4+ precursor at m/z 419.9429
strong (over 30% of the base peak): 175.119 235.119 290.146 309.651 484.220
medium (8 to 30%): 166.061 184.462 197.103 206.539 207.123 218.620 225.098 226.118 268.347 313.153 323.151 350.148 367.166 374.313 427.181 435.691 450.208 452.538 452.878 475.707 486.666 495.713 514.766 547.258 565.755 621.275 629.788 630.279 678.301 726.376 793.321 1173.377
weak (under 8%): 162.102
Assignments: y1 (175.119), internal-HS-CO (197.103), a2 (207.123), internal-HS (225.098), internal-PQ (226.118), b2 (235.119), y2 (290.146), y5^2+ (309.651), internal-SPQ (313.153), y8^3+ (323.151), internal-PHD (350.148), y6^2+ (367.166), y7-NH3^2+ (427.181), y7^2+ (435.691), internal-HSPQ (450.208), y11^3+ (452.538), y8-NH3^2+ (475.707), y8^2+ (484.220), b5 (547.258), y9^2+ (565.755), y10-NH3^2+ (621.275), y10^2+ (629.788), y11^2+ (678.301)
Top candidate: PHSPQYPHDGRDDR (high)
Mass error: -1.6 ppm
Backbone bonds with an ion: 10 of 13
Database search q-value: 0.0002
Source protein: 5,6-dihydroxyindole-2-carboxylic acid oxidase (TYRP1, P17643)
Location: 74-87

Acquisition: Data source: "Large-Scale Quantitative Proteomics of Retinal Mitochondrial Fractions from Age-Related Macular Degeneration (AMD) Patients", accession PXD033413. The biological source of the sample is Homo sapiens. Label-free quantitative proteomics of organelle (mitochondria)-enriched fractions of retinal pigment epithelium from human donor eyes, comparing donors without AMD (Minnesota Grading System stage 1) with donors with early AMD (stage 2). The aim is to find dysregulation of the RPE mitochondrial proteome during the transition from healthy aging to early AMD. Conditions of this sample: material: retinal pigment epithelium, organelle-enriched fraction; clinical group: no AMD (Minnesota Grading System stage 1). Protease: trypsin. Spectra from Orbitrap Fusion Lumos.